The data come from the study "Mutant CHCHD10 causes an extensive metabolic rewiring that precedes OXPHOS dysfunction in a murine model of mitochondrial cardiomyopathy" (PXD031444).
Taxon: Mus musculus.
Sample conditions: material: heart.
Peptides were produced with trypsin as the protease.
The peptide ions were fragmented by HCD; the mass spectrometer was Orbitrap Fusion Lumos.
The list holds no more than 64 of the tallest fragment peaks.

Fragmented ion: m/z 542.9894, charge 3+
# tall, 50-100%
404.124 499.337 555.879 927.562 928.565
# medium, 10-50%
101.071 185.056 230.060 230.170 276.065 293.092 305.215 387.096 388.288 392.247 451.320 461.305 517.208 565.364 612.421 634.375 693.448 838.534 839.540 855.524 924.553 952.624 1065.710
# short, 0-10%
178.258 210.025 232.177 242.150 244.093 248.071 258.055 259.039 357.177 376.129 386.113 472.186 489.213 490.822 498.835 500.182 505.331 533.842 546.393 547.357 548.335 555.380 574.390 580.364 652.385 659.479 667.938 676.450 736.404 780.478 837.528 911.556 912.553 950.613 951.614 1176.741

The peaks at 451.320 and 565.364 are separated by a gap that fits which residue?
gap=114.044; residue=asparagine (N); residue mass=114.043

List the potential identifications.
1. C[+57.0215]DQLIK[+304.2071]NK[+304.2071] - confident

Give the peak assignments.
y1 at 451.320, y2 at 565.364, y3^2 at 499.337, y4^2 at 555.879, y5^2 at 612.421, y6^2 at 676.450, b2 at 276.065, b3 at 404.124, b4 at 517.208, y2-18 at 547.357, y2-17 at 548.335, y3-17^2 at 490.822, y6-17^2 at 667.938, b2-18 at 258.055, b3-18 at 386.113, b3-17 at 387.096, b4-17 at 500.182, a2 at 248.071, a3 at 376.129, a4 at 489.213, int. QL at 242.150, int. DQ at 244.093, int. DQL at 357.177, int. IK[+304.2071] at 546.393, int. LIK[+304.2071] at 659.479, imm. Q at 101.071, intact tag at 305.215

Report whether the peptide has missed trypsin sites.
1 left uncut: after K6.

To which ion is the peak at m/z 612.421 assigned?
That peak, m/z 612.421, is y5^2: the last 5 residues (LIKNK), charge 2+.

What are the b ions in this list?
b2, b3 and b4.